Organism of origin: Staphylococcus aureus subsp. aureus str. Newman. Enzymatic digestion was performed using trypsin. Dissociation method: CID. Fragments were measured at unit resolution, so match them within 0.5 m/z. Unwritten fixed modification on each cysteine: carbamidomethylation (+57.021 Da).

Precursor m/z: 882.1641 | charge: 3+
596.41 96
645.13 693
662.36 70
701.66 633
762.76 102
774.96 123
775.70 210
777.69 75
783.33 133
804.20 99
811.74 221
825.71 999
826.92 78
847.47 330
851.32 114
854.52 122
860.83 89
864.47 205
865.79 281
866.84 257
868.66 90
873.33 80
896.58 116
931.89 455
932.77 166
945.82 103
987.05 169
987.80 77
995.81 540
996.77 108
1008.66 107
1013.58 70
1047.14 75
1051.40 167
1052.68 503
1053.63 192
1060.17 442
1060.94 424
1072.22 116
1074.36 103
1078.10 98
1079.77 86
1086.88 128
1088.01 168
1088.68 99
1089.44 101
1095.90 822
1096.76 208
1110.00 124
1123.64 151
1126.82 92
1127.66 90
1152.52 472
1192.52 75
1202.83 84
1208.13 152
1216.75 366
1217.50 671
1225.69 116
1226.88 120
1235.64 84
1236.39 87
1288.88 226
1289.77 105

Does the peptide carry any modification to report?
None.

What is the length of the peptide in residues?
23 residues in total.

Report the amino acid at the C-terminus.
Lysine, i.e. K.

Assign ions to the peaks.
y7 (854.52); y11 (1288.88); y11++ (645.13); y12++ (701.66); y13++ (774.96); y14++ (825.71); y16++ (931.89); y19++ (1095.90); y20++ (1152.52); y21++ (1216.75); b8 (896.58); b10-NH3 (1079.77); y17++ or b9 (995.81); y11 isotope (1289.77)

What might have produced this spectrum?
IVELAEQLVTFIPHSLLTLHNEK [secure]

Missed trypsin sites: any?
The peptide contains none.

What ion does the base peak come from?
That's y14++ at m/z 825.71, in other words the last 14 residues (TFIPHSLLTLHNEK), charge 2+.